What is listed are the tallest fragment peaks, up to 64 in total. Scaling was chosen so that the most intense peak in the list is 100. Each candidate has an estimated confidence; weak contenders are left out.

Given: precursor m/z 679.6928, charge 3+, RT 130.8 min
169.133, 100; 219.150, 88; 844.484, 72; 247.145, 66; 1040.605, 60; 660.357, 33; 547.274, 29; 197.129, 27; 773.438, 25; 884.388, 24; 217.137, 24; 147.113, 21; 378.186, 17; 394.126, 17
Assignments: y1 +K 147.113 | y5 547.274 | y6 +L 660.357 | y7 +L 773.438 | y8 +A 844.484 | y10 +PV 1040.605 | b2 +FV 247.145 | b3 +M 378.186 | b7 884.388 | a2 219.150 | internal PV-CO 169.133 | internal PV 197.129 | internal DYD 394.126
Sequences that fit:
1. FVMIDYDLPVALLDDAVK	firm, 99%
PTMs: none
Calculated monoisotopic mass: 2036.0540 Da
Explained intensity: 96%
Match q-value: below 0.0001
Measured neutral mass: 2036.057 Da
Residues whose order the peaks leave open: F1-V2, I4-D7, P9-V10, D14-V17

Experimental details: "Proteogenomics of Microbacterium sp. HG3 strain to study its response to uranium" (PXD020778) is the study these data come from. The sample was prepared from Microbacterium sp. Conditions of this sample: strain: HG3. Proteolysis was carried out with trypsin. For these measurements the instrument was Q Exactive HF.